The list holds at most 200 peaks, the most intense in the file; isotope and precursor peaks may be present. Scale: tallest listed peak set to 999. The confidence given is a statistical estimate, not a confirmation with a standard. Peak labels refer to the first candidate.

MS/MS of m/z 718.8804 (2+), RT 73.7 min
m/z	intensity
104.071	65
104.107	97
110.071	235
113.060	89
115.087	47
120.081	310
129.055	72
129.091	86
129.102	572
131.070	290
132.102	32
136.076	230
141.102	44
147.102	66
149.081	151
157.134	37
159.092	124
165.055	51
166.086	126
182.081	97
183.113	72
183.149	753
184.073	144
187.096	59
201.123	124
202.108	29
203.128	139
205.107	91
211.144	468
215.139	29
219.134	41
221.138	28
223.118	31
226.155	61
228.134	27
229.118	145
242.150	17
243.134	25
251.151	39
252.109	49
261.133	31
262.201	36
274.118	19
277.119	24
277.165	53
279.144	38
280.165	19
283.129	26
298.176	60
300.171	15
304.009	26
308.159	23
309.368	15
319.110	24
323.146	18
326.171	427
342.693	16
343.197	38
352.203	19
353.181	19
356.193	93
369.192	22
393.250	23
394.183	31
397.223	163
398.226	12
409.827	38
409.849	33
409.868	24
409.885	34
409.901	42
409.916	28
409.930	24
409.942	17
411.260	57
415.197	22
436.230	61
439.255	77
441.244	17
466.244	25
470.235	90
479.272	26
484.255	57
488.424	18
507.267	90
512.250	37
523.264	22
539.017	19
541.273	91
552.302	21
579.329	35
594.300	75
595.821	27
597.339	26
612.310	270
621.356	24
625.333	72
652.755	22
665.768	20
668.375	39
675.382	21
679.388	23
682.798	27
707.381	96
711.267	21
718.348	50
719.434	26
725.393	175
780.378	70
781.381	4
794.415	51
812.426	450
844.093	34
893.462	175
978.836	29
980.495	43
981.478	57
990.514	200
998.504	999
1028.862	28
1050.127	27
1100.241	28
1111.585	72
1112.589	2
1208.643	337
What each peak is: 219.134 y2, 356.193 y3, 470.235 y4, 541.273 y5, 612.310 y6, 725.393 y7, 812.426 y8, 998.504 y9, 1111.585 y10, 1208.643 y11, 229.118 b2, 326.171 b3, 439.255 b4, 625.333 b5, 523.264 y5-18, 594.300 y6-18, 707.381 y7-18, 794.415 y8-18, 980.495 y9-18, 981.478 y9-17, 595.821 y11-18^2, 308.159 b3-18, 201.123 a2, 298.176 a3, 411.260 a4, 597.339 a5, 323.146 internal-ANH, 343.197 internal-SLAA, 394.183 internal-AANH, 397.223 internal-PIW, 436.230 internal-ANHL, 484.255 internal-PIWS, 512.250 internal-DPIW, 668.375 internal-PIWSLA, 110.071 imm H, 159.092 imm W, 398.226 internal-PIW M+1, 1112.589 y10 M+1
Sequence: IDPIWSLAANHLS
ID confidence: confident
Alternatives: none found
Formula: C66H101N17O19
Error: +0.2 ppm
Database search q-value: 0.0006
From protein: V-type proton ATPase 116 kDa subunit a 3 (TCIRG1, Q13488)
Order taken from the database: I1-D2, L12-S13

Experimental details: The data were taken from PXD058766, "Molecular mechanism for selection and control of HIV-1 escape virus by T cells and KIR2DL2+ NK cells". The study's record names Homo sapiens and Human immunodeficiency virus 1. Conditions of this sample: strain: CD4.221-C*12:02; material: B lymphoblastoid cells; treatment: HIV-1 NL4-3 PolV472A infection; genotype: virus Pol V472A mutant; time: 3 days post infection; extract: HLA class I peptides (W6/32 immunoprecipitation); fraction: even fraction pool. The analysis was done without digesting the sample with a protease. Acquisition was done on Q Exactive HF.